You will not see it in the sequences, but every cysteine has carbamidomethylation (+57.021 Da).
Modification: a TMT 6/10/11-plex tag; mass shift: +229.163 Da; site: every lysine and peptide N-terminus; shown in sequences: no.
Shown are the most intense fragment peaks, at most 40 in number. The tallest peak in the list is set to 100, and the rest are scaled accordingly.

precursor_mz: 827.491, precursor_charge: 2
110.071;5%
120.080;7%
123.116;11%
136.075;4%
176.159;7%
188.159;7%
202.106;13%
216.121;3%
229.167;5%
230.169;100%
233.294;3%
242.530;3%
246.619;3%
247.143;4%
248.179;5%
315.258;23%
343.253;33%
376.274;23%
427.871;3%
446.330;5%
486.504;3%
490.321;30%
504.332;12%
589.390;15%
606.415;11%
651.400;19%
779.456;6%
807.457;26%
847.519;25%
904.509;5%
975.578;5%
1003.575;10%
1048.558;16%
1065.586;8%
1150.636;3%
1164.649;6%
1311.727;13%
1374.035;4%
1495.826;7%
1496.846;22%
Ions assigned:
376.274 y1
504.332 y2
651.400 y3
847.519 y5
1065.586 y6
1164.649 y7
1311.727 y8
343.253 b1
490.321 b2
589.390 b3
807.457 b4
904.509 b5
1003.575 b6
1150.636 b7
1048.558 y6-NH3
315.258 a1
779.456 a4
975.578 a6
247.143 internal-FV
120.080 immonium F
230.169 intact tag
Proposed sequence: IFVW[Dioxidation]PVFQK
Confidence in the match: 0.90
Elemental formula: C77[13C]8H126N14[15N]2O17
Monoisotopic mass: 1652.9696 Da
Explained intensity: 76%
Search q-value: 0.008
Protein: Band 7 domain-containing protein (NEMVEDRAFT_v1g160746, A7RMZ4)
Taxon: Nematostella vectensis
Order not shown by the fragments: none

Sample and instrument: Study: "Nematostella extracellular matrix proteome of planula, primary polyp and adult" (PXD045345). Sample: Nematostella vectensis. The sample: material: decellularized mesoglea (extracellular matrix). Cleavage enzyme: trypsin. The instrument used was Q Exactive.